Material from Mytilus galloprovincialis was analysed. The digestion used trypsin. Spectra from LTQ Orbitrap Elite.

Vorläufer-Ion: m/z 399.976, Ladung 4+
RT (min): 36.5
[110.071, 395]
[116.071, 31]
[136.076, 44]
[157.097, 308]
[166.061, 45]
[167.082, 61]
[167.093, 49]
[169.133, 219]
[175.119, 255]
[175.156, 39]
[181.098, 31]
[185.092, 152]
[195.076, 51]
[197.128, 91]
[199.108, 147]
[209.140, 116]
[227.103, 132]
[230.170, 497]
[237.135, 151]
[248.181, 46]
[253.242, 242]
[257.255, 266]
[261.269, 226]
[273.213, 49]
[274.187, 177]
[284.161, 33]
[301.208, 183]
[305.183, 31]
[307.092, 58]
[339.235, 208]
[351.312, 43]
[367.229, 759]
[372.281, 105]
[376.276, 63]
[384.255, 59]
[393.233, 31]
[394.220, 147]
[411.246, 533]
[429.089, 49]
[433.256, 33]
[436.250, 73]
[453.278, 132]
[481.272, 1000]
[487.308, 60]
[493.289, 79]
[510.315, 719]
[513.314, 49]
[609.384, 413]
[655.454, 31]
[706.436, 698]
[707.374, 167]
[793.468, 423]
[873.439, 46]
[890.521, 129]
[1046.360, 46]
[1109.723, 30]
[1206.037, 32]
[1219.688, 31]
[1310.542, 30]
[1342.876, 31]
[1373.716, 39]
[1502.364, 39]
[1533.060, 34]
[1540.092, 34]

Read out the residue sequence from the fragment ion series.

The precursor ion (m/z 399.976, charge 4+) has a neutral mass of 1595.875 Da.

The y-ion series, read from the C-terminus, with a start of 19.018 (water plus a proton):
y1 175.119: +156.101 = R
y2 274.187: +99.068 = V
y3 411.246: +137.059 = H
y4 510.315: +99.069 = V
y5 609.384: +99.069 = V
y6 706.436: +97.052 = P
y7 793.468: +87.032 = S
y8 890.521: +97.053 = P
The whole peptide (MH+) lies 706.36 above the last y ion, matching unidentified residues

With a proton (1.007) as the starting point, the b ladder from the N-terminus reads:
b1 367.229: +366.222 = H with the terminal +229.16
b2 481.272: +114.043 = N
b4 707.374: +226.102 = a mass that would fit E + P

From these steps alone: [+229.1629]-HN<gap 226.102>PSPVVHVR.

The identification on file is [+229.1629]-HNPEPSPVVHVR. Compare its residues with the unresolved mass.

PE weighs 226.095, for the gap of 226.102.
Calculated mass 1595.874 Da; observed 1595.875 Da.

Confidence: very strong
Annotation:
mz,ion
110.071,H immonium
157.097,int PS-CO
167.082,int PS-H2O
169.133,int PV-CO
175.119,y(1)
185.092,int PS
197.128,int PV
199.108,int PE-CO
209.140,int VH-CO
227.103,int PE
230.170,whole tag
237.135,int VH
274.187,y(2)
284.161,int SPV
339.235,a(1)
367.229,b(1)
393.233,y(3)-H2O
394.220,y(3)-NH3
411.246,y(3)
433.256,int PVVH
453.278,a(2)
481.272,b(2)
493.289,y(4)-NH3
510.315,y(4)
609.384,y(5)
706.436,y(6)
707.374,b(4)
793.468,y(7)
873.439,b(6)-H2O
890.521,y(8)